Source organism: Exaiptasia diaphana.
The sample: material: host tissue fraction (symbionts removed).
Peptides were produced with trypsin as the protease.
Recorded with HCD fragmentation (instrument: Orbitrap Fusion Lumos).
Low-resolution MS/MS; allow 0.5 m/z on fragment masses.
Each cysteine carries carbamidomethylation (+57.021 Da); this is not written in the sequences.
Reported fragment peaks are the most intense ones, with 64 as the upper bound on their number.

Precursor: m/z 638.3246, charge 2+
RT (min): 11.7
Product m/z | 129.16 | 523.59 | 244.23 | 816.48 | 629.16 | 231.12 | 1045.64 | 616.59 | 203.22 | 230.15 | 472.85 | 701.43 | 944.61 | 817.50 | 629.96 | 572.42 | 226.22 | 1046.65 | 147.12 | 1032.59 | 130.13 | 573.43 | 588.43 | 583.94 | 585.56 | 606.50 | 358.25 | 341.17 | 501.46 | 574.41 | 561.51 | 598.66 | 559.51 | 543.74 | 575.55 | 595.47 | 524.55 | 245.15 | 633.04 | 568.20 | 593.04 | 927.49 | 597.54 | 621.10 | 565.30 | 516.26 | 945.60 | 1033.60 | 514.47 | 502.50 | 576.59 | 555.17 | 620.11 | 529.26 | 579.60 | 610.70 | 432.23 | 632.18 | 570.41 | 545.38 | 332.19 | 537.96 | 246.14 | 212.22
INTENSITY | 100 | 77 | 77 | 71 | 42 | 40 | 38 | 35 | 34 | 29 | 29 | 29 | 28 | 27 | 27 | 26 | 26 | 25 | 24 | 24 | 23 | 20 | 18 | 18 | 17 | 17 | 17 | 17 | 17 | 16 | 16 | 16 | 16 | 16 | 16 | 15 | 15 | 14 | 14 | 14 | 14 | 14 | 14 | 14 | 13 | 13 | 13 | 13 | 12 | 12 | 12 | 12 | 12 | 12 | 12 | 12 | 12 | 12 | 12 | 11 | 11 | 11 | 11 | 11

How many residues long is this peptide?
Peptide length = 11 residues.

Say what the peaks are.
147.12 y1 +K, 244.23 y2 +P, 358.25 y3 +N, 572.42 y5 +TL, 701.43 y6 +E, 816.48 y7 +D, 944.61 y8 +K, 472.85 y8++, 1045.64 y9 +T, 523.59 y9++, 231.12 b2 +TE, 332.19 b3 +T, 1032.59 b9, 129.16 y1-H2O, 226.22 y2-H2O, 203.22 a2, 432.23 a4, 629.16 precursor-H2O++, 817.50 y7 isotope, 945.60 y8 isotope, 1033.60 b9 isotope, 1046.65 y9 isotope

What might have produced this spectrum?
TETKDETLNPK (confident, 99%)

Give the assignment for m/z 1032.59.
Identity of m/z 1032.59: b9 - the first 9 residues (TETKDETLN), charge 1+.

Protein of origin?
Uncharacterized protein (A0A913XK37), residues 359 to 369; number of other genes with the same peptide: 2.